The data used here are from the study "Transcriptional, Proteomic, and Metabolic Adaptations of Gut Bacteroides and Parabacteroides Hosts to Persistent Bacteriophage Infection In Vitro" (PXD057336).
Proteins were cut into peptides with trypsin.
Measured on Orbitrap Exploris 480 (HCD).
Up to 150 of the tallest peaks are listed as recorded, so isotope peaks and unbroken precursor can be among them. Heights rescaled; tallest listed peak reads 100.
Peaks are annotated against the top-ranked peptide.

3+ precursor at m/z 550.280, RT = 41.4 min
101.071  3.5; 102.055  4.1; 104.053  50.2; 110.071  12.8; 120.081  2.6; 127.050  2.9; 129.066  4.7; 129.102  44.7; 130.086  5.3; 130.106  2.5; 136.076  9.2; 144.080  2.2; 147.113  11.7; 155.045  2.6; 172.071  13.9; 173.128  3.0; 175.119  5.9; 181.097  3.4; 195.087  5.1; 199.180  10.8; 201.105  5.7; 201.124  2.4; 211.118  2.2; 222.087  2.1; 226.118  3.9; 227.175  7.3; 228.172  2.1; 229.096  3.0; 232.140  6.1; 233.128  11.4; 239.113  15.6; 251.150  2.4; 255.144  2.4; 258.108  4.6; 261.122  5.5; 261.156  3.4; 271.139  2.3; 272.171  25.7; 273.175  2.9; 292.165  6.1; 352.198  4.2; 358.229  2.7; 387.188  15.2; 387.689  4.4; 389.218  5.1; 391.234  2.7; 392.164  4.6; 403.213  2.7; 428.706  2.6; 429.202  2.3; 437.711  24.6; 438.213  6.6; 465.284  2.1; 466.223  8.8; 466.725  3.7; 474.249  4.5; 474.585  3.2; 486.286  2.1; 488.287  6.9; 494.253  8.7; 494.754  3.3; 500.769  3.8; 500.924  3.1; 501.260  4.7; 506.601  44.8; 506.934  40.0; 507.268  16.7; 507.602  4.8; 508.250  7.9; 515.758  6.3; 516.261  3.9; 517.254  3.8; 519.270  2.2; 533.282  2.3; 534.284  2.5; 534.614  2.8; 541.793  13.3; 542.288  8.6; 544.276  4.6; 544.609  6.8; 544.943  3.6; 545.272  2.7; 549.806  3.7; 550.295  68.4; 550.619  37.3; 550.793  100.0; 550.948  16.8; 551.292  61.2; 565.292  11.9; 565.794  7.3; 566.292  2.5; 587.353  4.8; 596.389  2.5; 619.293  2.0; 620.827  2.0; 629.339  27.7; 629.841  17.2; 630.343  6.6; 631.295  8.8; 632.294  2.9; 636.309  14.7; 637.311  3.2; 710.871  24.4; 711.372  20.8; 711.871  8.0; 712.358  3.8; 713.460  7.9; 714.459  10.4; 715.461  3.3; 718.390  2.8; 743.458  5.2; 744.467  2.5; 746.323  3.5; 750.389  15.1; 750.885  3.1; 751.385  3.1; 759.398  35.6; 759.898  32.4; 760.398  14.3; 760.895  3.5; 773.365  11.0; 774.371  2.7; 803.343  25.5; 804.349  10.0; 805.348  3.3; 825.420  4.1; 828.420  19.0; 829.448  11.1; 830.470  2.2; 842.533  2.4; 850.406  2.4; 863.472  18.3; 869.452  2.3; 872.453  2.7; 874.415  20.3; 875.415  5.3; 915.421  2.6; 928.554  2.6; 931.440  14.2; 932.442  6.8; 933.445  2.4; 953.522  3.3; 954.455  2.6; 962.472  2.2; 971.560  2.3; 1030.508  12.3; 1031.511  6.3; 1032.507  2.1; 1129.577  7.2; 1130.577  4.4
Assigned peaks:
104.053,imm M
136.076,imm Y
175.119,y1
201.105,a2
228.172,int. KV
233.128,int. PY-CO
255.144,y2-NH3
261.122,int. PY
272.171,y2
273.175,y2+i
292.165,int. YK
389.218,int. PYK
391.234,int. YKV
392.164,b3
403.213,y3
466.223,y8²⁺
466.725,y8²⁺+i
474.249,y12³⁺
474.585,y12³⁺+i
488.287,int. PYKV
500.769,b9-H2O²⁺
501.260,b9-NH3²⁺
506.601,y13³⁺
506.934,y13³⁺+i
507.268,y13³⁺+2i
507.602,y13³⁺+3i
515.758,y9²⁺
516.261,y9²⁺+i
517.254,y4
544.276,prec-H2O³⁺
544.609,prec-NH3³⁺
544.943,prec-NH3³⁺+i
545.272,prec-NH3³⁺+2i
565.292,y10²⁺
565.794,y10²⁺+i
566.292,y10²⁺+2i
587.353,int. PYKVV
620.827,y11-NH3²⁺
629.339,y11²⁺
629.841,y11²⁺+i
630.343,y11²⁺+2i
631.295,y5
632.294,y5+i
710.871,y12²⁺
711.372,y12²⁺+i
711.871,y12²⁺+2i
718.390,b6
746.323,y6
750.389,y13-H2O²⁺
750.885,y13-H2O²⁺+i
751.385,y13-H2O²⁺+2i
759.398,y13²⁺
759.898,y13²⁺+i
760.398,y13²⁺+2i
760.895,y13²⁺+3i
803.343,y7
804.349,y7+i
805.348,y7+2i
931.440,y8
932.442,y8+i
933.445,y8+2i
1030.508,y9
1031.511,y9+i
1032.507,y9+2i
1129.577,y10
1130.577,y10+i
First choice: MPYKVVKGDNNMPR - 99%
Modifications: none; Molecular formula: C71H117N21O20S2; Calculated mass: 1647.8225 Da; Share of listed intensity explained: 46%; Bonds covered: 13 of 13; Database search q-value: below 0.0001; From protein: Chaperone protein DnaK (dnaK, A0A6N2W131); Measured neutral mass: 1647.818 Da; Order not fixed by the main ion series: none